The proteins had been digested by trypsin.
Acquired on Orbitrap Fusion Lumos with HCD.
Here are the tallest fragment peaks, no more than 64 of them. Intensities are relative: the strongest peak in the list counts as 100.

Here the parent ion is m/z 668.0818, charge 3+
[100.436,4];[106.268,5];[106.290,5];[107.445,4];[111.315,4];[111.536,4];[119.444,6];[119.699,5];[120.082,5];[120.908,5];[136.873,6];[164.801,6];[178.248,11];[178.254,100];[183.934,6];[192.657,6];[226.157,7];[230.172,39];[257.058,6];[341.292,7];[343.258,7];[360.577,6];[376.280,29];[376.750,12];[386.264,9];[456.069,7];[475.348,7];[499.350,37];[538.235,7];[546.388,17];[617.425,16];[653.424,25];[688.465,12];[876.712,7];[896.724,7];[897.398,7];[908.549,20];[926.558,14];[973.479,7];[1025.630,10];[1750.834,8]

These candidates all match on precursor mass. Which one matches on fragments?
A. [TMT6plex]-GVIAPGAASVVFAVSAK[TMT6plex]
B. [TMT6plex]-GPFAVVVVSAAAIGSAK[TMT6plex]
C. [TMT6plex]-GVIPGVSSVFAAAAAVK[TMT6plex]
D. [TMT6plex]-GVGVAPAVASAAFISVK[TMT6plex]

Choice C ([TMT6plex]-GVIPGVSSVFAAAAAVK[TMT6plex]).

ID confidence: 99%
Ion assignments: 120.082 is imm(F) | 230.172 is tag ion | 376.280 is y1 | 386.264 is b2 | 475.348 is y2 | 499.350 is b3 | 546.388 is y3 | 617.425 is y4 | 653.424 is b5 | 688.465 is y5 | 908.549 is b8-H2O | 926.558 is b8 | 1025.630 is b9